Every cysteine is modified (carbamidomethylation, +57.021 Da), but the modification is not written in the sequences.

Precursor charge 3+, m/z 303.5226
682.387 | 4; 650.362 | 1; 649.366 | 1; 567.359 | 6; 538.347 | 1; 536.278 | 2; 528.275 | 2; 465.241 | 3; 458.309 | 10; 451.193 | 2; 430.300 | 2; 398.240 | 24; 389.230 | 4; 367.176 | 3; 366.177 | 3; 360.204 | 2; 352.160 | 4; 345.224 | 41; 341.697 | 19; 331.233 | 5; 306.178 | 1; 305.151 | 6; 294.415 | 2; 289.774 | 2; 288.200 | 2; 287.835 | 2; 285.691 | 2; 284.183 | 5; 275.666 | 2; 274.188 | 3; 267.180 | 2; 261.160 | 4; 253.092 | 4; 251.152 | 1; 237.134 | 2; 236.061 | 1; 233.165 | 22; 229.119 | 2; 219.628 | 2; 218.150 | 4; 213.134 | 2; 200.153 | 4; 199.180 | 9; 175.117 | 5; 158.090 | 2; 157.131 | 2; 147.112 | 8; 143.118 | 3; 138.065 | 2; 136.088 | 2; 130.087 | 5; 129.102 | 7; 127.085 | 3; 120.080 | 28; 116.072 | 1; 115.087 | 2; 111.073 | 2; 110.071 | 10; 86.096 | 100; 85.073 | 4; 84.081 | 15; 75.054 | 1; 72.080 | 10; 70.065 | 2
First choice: LLDHVLAK
Assignment confidence: 99%
Mods: none; Explained intensity: 58%; Backbone bonds with an ion: 7 of 7; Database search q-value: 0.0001
Peak identities:
| m/z | ion |
|---|---|
| 147.11 | y1 +K |
| 218.15 | y2 +A |
| 331.23 | y3 +L |
| 430.30 | y4 +V |
| 567.36 | y5 +H |
| 284.18 | y5++ |
| 682.39 | y6 +D |
| 341.70 | y6++ |
| 398.24 | y7++ +L |
| 129.10 | y1-H2O |
| 130.09 | y1-NH3 |
| 389.23 | y7-H2O++ |
| 199.18 | a2 |
| 229.12 | int LD |
| 237.13 | int HV |
| 253.09 | int DH |
| 352.16 | int DHV |
| 366.18 | int LDH |
| 465.24 | int LDHV |
| 72.08 | V immonium |
| 84.08 | K-NH3 immonium |
| 86.10 | L/I immonium |
| 110.07 | H immonium |
| 111.07 | H immonium isotope |

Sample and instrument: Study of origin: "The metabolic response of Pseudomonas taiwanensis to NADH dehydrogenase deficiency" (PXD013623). Species: Pseudomonas taiwanensis. Protein cleavage by trypsin. Measured on 6550 iFunnel Q-TOF LC/MS.